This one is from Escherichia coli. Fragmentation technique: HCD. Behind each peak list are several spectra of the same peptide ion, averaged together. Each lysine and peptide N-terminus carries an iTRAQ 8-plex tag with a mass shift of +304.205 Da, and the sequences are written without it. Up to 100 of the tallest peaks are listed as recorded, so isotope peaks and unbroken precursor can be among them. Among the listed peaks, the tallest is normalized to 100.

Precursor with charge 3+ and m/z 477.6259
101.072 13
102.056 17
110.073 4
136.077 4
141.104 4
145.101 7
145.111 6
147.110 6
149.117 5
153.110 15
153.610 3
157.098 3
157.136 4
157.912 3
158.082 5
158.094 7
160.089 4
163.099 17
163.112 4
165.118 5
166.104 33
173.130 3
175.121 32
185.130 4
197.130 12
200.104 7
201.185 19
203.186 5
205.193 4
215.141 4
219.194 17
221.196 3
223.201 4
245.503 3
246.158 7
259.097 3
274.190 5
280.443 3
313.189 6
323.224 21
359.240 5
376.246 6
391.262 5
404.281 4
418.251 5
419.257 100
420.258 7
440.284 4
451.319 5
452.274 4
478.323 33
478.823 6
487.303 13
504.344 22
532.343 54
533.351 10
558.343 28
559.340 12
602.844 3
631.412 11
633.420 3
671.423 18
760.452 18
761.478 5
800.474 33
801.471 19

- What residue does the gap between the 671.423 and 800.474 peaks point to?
  Subtraction gives 129.051, which matches the residue mass of glutamate (E) (129.043).

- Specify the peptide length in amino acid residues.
  Number of residues: 10.

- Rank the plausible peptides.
  NLVELAQLAR, probability 99%

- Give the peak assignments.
  175.121 y1, 246.158 y2, 359.240 y3, 487.303 y4, 558.343 y5, 671.423 y6, 800.474 y7, 419.257 b1, 532.343 b2, 631.412 b3, 760.452 b4, 158.094 y1-NH3, 391.262 a1, 504.344 a2, 157.136 internal LA-CO, 185.130 internal LA, 200.104 internal AQ, 313.189 internal LAQ, 101.072 immonium Q, 102.056 immonium E, 420.258 b1 13C, 533.351 b2 13C, 559.340 y5 13C, 801.471 y7 13C

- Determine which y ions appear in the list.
  y1, y2, y3, y4, y5, y6 and y7.